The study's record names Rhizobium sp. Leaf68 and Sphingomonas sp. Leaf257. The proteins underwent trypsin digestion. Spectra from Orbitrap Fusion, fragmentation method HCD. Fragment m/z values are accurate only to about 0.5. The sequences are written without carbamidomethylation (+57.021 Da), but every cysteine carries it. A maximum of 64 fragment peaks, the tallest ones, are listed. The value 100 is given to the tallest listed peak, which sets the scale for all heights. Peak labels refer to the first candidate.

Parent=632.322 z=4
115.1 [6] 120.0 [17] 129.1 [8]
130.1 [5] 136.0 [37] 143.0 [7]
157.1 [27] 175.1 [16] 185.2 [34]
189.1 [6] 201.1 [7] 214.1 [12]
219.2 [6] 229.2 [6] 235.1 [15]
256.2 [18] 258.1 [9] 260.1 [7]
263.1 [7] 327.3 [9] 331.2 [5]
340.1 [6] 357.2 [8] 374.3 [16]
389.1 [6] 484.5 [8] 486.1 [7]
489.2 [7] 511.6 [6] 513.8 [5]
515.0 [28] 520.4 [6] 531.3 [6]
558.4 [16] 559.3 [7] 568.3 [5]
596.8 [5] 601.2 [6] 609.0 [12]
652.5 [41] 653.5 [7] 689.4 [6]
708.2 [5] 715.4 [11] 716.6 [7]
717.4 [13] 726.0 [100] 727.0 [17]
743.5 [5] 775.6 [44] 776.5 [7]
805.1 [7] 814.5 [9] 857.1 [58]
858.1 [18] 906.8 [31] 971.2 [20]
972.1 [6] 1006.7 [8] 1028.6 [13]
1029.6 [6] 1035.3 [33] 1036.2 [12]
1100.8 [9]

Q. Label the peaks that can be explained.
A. 120.0 imm. F; 136.0 imm. Y; 157.1 y1-18 or a2; 175.1 y1; 185.2 b2; 256.2 b3; 258.1 b6^2+; 327.3 b4; 374.3 y3; 489.2 y4; 515.0 y9^2+; 558.4 y10^2+; 568.3 b7-18; 609.0 y11^2+; 652.5 y12^2+; 689.4 y6; 715.4 b8; 726.0 y13^2+; 775.6 y14^2+; 814.5 b9; 857.1 y15^2+; 906.8 y16^2+; 971.2 y17^2+; 1006.7 y18^2+; 1028.6 y9; 1029.6 y9 13C; 1035.3 y19^2+; 1100.8 y20^2+

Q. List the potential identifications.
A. IAAAMGAEVYVFSTSPNKAEDAKR (prob. 0.99)

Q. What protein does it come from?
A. NAD(P)-dependent alcohol dehydrogenase (HKX05_10735, A0A7Y7US42, Sphingomonas sanguinis), residues 197 to 220; it is shared, with other genes numbering 3.

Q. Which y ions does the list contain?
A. y1, y3, y4, y6, y9, y10, y11, y12, y13, y14, y15, y16, y17, y18, y19 and y20.

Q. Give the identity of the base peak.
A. The peak at m/z 726.0 belongs to y13^2+, i.e. the last 13 residues (FSTSPNKAEDAKR), charge 2+.